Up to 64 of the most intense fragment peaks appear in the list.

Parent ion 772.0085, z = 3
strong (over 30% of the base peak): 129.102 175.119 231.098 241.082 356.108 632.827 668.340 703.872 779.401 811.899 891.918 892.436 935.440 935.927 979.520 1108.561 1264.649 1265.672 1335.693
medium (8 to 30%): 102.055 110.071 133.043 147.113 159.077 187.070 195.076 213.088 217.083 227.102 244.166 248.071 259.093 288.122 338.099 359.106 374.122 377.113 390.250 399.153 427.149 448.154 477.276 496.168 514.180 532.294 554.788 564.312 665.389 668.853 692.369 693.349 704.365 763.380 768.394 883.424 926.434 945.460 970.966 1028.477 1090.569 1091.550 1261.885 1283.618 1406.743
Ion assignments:
- 175.119: y1 +R
- 390.250: y3 +SK
- 477.276: y4 +S
- 564.312: y5 +S
- 692.369: y6 +Q
- 779.401: y7 +S
- 979.520: y9 +SL
- 1108.561: y10 +E
- 554.788: y10(2+)
- 1264.649: y12 +GV
- 632.827: y12(2+)
- 1335.693: y13 +A
- 668.340: y13(2+)
- 1406.743: y14 +A
- 703.872: y14(2+)
- 768.394: y15(2+) +E
- 811.899: y16(2+) +S
- 891.918: y17(2+) +C[+57.0215]
- 935.440: y18(2+) +S
- 970.966: y19(2+) +A
- 1028.477: y20(2+) +D
- 259.093: b2 +EE
- 374.122: b3 +D
- 1090.569: y10-18
- 1091.550: y10-17
- 926.434: y18-18(2+)
- 241.082: b2-18
- 356.108: b3-18
- 427.149: b4-18
- 514.180: b5-18
- 102.055: a1
- 231.098: a2
- 159.077: AS internal
- 187.070: DA internal
- 217.083: SE internal
- 248.071: SC[+57.0215] internal
- 288.122: SEA internal
- 359.106: C[+57.0215]SE-18 internal
- 377.113: C[+57.0215]SE internal
- 448.154: C[+57.0215]SEA internal
- 133.043: Imm-C(cam)
Top candidate: EEDASC[+57.0215]SEAAGVESLSQSSSKR
Posterior probability: 99%
Next best: n/a
Elemental formula: C89H148N28O42S
Monoisotopic mass: 2313.0027 Da
Precursor error: +0.4 ppm
Intensity explained: 74%
Precursor neutral mass: 2313.004 Da
Order not shown by the fragments: G11-V12, S14-L15, S20-K21

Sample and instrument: Recorded for this sample: run type: standard. The spectra were recorded with HCD fragmentation. Source: synthetic peptides.